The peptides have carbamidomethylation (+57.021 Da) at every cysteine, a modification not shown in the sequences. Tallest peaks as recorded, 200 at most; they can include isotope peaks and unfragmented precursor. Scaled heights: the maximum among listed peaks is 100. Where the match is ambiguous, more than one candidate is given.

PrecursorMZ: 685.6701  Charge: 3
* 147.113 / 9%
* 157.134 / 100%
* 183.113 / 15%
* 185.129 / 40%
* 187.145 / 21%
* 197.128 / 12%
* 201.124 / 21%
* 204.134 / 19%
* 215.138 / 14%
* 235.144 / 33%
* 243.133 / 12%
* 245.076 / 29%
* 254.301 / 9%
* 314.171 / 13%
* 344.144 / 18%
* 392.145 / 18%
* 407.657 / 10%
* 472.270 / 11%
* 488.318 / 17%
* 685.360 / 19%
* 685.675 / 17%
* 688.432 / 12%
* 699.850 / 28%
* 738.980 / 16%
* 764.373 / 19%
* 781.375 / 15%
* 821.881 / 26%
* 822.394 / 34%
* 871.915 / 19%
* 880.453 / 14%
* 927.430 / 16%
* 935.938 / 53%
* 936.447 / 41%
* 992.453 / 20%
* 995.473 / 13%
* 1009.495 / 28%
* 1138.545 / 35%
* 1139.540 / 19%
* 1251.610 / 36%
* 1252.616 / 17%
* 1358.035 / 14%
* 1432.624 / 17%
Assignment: AIEVDEFLEEVARDYEK - 0.99
Elemental formula: C91H139N21O33
Precursor mass error: +2.0 ppm
Share of listed intensity explained: 63%
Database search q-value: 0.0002
From protein: DivIVA domain protein (ANACAC_00303, B0M9T0)
Organism: Anaerostipes caccae
Stretches of unproven order: A1-I2, A12-E16
Annotated peaks: 147.113 [y1+], 781.375 [y6+], 880.453 [y7+], 1009.495 [y8+], 1138.545 [y9+], 1251.610 [y10+], 699.850 [y11++], 764.373 [y12++], 821.881 [y13++], 935.938 [y15++], 185.129 [b2+], 314.171 [b3+], 927.430 [y15-NH3++], 157.134 [a2+], 215.138 [internal IE-CO], 243.133 [internal IE], 245.076 [internal DE], 344.144 [internal EVD], 392.145 [internal DEF], 936.447 [y15++ iso1], 1139.540 [y9+ iso1], 1252.616 [y10+ iso1]

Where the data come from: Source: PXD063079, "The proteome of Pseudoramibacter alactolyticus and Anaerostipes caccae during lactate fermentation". Species in the dataset: Anaerostipes caccae and Pseudoramibacter alactolyticus. The sample: material: cells; time: mid-exponential phase. The sample was digested using trypsin. Instrument used: Q Exactive. Fragmentation used: HCD.